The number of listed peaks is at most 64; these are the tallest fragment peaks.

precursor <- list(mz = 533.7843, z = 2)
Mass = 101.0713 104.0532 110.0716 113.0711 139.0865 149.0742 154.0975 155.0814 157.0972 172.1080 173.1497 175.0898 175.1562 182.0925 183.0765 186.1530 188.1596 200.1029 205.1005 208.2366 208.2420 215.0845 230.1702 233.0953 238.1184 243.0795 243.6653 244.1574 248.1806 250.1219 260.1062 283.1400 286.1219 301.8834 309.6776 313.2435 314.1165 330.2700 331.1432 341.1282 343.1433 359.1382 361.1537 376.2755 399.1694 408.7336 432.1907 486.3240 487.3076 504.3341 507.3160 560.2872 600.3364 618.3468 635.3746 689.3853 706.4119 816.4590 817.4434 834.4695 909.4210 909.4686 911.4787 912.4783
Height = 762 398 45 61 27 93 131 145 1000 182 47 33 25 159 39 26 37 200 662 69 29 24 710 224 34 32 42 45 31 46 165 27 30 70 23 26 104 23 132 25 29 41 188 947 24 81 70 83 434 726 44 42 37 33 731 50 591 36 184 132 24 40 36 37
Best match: TMQAMQK[TMT6plex]
Probability correct: 0.99
Mods: a TMT 6/10/11-plex tag on K7; Elemental formula: C41[13C]4H80N11[15N]O13S2; Calculated monoisotopic mass: 1065.5514 Da; Explained intensity: 72%; Cleavages seen: 5 of 6; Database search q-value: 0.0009; Protein's organism: Mus musculus; Measured neutral mass: 1065.554 Da
Assigned peaks:
ion	m/z
imm Q	101.07
imm M	104.05
internal QA-CO	172.11
internal QA	200.10
a_2	205.10
b_2-H2O	215.08
whole tag	230.17
b_2	233.10
internal MQ	260.11
internal MQA	331.14
b_3-H2O	343.14
b_3	361.15
y_1	376.28
b_4	432.19
y_2-H2O	486.32
y_2-NH3	487.31
y_2	504.33
y_3-NH3	618.35
y_3	635.37
y_4-NH3	689.39
y_4	706.41
y_5-NH3	817.44
y_5	834.47

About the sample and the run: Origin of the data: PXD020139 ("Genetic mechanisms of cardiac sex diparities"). Biological source: Mus musculus. Recorded for this sample: material: heart; mixed conditions: sexes and strains or genotypes in one TMT set; fraction: 3. Protein cleavage by trypsin. Spectra from Q Exactive HF, fragmentation method HCD.